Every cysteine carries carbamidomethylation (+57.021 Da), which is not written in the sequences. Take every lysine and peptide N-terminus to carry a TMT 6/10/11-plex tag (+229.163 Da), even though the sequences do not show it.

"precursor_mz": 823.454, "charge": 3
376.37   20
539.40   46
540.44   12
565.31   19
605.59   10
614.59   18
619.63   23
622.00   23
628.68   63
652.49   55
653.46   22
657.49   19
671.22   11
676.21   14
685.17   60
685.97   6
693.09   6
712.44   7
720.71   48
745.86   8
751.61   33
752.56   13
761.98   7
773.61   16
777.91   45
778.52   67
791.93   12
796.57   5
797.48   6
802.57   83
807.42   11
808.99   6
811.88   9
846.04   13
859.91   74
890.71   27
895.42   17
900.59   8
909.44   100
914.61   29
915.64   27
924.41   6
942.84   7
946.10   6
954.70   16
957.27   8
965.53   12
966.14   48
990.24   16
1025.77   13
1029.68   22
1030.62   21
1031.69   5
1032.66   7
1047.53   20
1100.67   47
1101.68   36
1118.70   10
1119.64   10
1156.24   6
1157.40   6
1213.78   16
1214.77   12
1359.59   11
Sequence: ILESASSNSHLADYVLYK
Certainty: very strong, 99%
Modifications: only the fixed ones | Theoretical neutral mass: 2467.3364 Da | Intensity explained: 62% | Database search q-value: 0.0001 | Protein match: Alpha-mannosidase 2 (MAN2A1, Q16706) | Position in protein: 720-737
Annotated peaks: b15++ at 909.44; a6 at 802.57; b14++ at 859.91; b10++ or y15+++ at 628.68; b11++ at 685.17; y3 at 652.49; b12++ at 720.71; y7 at 1100.67; y2 at 539.40; b13++ at 777.91; y7 13C at 1101.68; y4 at 751.61; y5 at 914.61; y6 at 1029.68; y3 13C at 653.46; y1 at 376.37; b17++ at 1047.53; y8 at 1213.78; y9++ or b11-H2O++ at 676.21; y4 13C at 752.56; y2 13C at 540.44; b16++ at 965.53; y8 13C at 1214.77; b9 at 1118.70; y15++ at 942.84

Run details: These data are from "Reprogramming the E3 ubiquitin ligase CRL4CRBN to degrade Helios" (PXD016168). The sample was sourced from Homo sapiens. Cleavage enzyme: trypsin. Tandem mass spectra were obtained on Orbitrap Fusion Lumos by means of CID fragmentation. Low-resolution MS/MS; allow 0.5 m/z on fragment masses.